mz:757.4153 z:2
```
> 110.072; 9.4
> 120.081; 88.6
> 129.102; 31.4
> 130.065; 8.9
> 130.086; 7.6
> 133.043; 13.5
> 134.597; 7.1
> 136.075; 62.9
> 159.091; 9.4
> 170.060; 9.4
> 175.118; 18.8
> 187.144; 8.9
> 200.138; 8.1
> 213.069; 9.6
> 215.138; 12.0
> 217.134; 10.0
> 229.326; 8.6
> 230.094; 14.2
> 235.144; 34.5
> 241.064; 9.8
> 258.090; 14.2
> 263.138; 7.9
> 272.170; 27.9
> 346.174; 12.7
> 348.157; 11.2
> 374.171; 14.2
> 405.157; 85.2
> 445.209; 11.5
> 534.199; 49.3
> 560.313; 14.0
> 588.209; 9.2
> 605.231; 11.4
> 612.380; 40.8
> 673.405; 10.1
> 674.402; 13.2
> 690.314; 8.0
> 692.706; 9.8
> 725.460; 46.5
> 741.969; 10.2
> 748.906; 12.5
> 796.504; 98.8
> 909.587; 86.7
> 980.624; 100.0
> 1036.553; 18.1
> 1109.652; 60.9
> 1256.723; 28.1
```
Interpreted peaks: 120.081 -> imm F; 133.043 -> a(1); 175.118 -> y(1); 230.094 -> a(2); 258.090 -> b(2); 272.170 -> y(2); 348.157 -> internal FEA; 374.171 -> internal PFE; 405.157 -> b(3); 445.209 -> internal PFEA; 534.199 -> b(4); 605.231 -> b(5); 612.380 -> y(5); 725.460 -> y(6); 748.906 -> parent-NH3^2; 796.504 -> y(7); 909.587 -> y(8); 980.624 -> y(9); 1109.652 -> y(10); 1256.723 -> y(11)
Interpretation: C(cam)PFEAIAIINLPR (near certain, 99%)
Formula: C69H112N18O18S; Calculated monoisotopic mass: 1512.8123 Da; Intensity explained: 70%; Cleavages seen: 9 of 12; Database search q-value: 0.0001; Protein match: Putative ATP-binding cassette sub-family E member 1 (TGGT1_216790, A0A125YMA0); Residues: 76-88; Organism: Toxoplasma gondii; Observed mass: 1512.816 Da; Residues the ladder does not order: C1-P2, I9-L11

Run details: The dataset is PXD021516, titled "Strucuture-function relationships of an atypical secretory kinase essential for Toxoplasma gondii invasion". Organism(s): Toxoplasma gondii GT1. Toxoplasma gondii tachyzoites with the rhoptry kinase RON13 knocked down were compared with parental parasites. RON4 was immunoprecipitated and analysed by mass spectrometry to study the RON complex. The study aims to show how RON13 affects phosphorylation and invasion. Proteins were digested with trypsin. Recorded on Q Exactive Plus.